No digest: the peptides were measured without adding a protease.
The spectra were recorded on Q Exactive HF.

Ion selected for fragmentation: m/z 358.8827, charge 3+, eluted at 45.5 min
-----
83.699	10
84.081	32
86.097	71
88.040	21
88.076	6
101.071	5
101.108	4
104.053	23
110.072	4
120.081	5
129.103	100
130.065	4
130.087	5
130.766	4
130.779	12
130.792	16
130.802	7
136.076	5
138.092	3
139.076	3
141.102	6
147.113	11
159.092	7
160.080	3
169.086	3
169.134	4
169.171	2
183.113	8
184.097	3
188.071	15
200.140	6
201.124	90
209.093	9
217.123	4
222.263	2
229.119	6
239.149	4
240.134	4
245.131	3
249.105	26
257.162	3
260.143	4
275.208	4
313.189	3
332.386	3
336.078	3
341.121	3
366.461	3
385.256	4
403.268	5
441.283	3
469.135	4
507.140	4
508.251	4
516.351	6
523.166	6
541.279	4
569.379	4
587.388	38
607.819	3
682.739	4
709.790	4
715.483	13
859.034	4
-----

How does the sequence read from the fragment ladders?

The neutral mass is 1073.626 Da for the 3+ precursor at m/z 358.8827.

Starting from water plus a proton (19.018), the y series reads from the C-terminus:
y1 147.113: +128.095 = K
y2 275.208: +128.095 = K
y3 403.268: +128.060 = Q
y4 516.351: +113.083 = L/I
y5 587.388: +71.037 = A
y6 715.483: +128.095 = K
Gap between the last y ion and the whole peptide (MH+): 359.15 = residues not identified by this step

From these steps alone: (359.15 Da)KALQKK. L is written for L/I.

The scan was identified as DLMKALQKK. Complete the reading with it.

359.15 Da is DLM, whose residues add up to 359.151.
Its calculated mass is 1073.627 Da, and the precursor gives 1073.626.

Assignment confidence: confident
Ions assigned: 84.081 is imm(K-NH3), 86.097 is imm(L/I), 88.040 is a1, 101.071 is imm(Q), 101.108 is imm(K), 104.053 is imm(M), 129.103 is y1-H2O, 130.087 is y1-NH3, 147.113 is y1, 200.140 is int. KA, 201.124 is a2, 229.119 is b2, 245.131 is int. LM, 257.162 is int. QK, 260.143 is int. MK, 275.208 is y2, 313.189 is int. ALQ, 385.256 is y3-H2O, 403.268 is y3, 441.283 is int. KALQ, 516.351 is y4, 541.279 is b5-H2O, 587.388 is y5, 715.483 is y6